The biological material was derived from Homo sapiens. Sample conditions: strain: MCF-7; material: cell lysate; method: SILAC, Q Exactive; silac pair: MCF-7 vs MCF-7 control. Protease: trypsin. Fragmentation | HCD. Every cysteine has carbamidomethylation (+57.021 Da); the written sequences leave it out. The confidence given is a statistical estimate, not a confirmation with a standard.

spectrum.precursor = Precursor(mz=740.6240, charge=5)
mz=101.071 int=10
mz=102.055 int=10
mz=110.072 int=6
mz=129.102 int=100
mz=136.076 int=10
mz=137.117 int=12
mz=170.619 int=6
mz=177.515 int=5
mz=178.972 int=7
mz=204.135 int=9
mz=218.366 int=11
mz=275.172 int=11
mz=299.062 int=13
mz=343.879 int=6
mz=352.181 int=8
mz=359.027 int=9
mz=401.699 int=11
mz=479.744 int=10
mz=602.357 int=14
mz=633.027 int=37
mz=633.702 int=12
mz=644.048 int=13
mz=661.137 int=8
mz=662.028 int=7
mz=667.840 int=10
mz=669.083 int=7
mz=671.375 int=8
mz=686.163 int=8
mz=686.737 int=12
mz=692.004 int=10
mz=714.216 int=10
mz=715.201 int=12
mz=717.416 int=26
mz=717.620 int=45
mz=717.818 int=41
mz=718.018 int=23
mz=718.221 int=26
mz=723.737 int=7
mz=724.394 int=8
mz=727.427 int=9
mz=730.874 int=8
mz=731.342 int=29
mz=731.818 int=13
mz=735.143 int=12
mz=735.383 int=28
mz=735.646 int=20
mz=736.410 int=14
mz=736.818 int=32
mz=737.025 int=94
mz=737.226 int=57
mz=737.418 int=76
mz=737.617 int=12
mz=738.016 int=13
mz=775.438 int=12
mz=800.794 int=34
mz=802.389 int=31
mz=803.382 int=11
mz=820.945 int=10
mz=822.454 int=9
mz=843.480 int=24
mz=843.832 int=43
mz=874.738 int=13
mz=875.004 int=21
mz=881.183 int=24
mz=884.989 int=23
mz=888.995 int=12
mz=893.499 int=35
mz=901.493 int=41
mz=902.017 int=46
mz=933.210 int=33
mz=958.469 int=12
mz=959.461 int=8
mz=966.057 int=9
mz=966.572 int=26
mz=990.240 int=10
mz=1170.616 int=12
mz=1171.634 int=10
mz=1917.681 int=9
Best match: DMRQTVAVGVIKNVEKKSGGAGKVTKSAQKAQKAGK with an M+1 precursor
Estimated probability: 45%
Alternatives: DMRQTVAVGVIKNVEKKSGGAGKVTKSAQ(deam)KAQKAGK (40%)
Organism: Homo sapiens; Neutral mass: 3698.084 Da (M+1 peak)
Peak assignments, taking the likeliest candidate: 204.135: y2 +GK | 275.172: y3 +A | 602.357: y6 +AQK | 644.048: y20(3+) | 686.737: y21(3+) +K | 800.794: y24(3+) +NVE | 843.480: y25(3+) +K | 881.183: y26(3+) +I | 933.210: y28(3+) +GV | 717.416: y35(5+) | 731.342: b6 | 802.389: b7 +A | 401.699: b7(2+) | 958.469: b9 +VG | 479.744: b9(2+) | 1170.616: b11 +VI | 820.945: b15(2+) | 884.989: b16(2+) +K | 633.027: b17(3+) +K | 662.028: b18(3+) +S | 723.737: b21(3+) +GGA | 129.102: y1-18 | 736.818: precursor-18(5+) | 737.025: precursor-17(5+) | 101.071: Imm-Q | 102.055: Imm-E | 717.620: y35(5+)+i | 717.818: y35(5+)+2i | 718.018: y35(5+)+3i | 737.226: precursor-17(5+)+i